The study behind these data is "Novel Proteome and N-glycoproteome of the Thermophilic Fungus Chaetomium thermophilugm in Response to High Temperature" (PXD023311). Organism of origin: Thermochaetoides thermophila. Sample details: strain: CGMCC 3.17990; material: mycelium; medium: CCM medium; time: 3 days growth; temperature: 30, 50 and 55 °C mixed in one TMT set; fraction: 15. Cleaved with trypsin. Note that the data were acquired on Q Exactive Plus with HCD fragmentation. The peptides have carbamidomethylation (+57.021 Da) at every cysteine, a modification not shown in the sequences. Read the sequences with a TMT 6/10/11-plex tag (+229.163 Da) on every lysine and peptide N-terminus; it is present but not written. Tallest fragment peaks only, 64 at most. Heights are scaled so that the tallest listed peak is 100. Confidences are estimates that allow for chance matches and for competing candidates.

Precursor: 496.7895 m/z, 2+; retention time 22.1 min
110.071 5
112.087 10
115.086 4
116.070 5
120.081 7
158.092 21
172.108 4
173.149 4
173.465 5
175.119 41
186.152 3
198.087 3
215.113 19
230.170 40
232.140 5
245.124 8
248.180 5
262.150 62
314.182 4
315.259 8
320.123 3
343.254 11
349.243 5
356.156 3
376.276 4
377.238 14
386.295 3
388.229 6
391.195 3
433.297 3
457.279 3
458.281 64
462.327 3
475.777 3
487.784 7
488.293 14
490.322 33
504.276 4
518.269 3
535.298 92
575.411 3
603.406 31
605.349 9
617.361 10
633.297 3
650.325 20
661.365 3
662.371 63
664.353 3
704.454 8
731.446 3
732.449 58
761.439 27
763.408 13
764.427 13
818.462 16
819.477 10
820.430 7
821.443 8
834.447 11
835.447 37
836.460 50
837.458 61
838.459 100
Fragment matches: 175.12 is y1+, 232.14 is y2+, 388.23 is y4+, 535.30 is y5+, 650.33 is y6+, 343.25 is b1+, 458.28 is b2+, 605.35 is b3+, 662.37 is b4+, 761.44 is b5+, 818.46 is b6+, 158.09 is y1-NH3+, 215.11 is y2-NH3+, 314.18 is y3-NH3+, 518.27 is y5-NH3+, 633.30 is y6-NH3+, 315.26 is a1+, 487.78 is precursor-H2O++, 320.12 is int. DFG, 112.09 is R-NH3 immonium, 120.08 is F immonium, 230.17 is whole tag
Best match: LDFGVGR
Match confidence: firm, 99%
Alternative assignments: none in contention
Mods: only the fixed ones | Elemental formula: C42[13C]4H74N11[15N]O12 | Calculated mass: 991.5654 Da | Error: -0.9 ppm | Cleavages seen: 6 of 6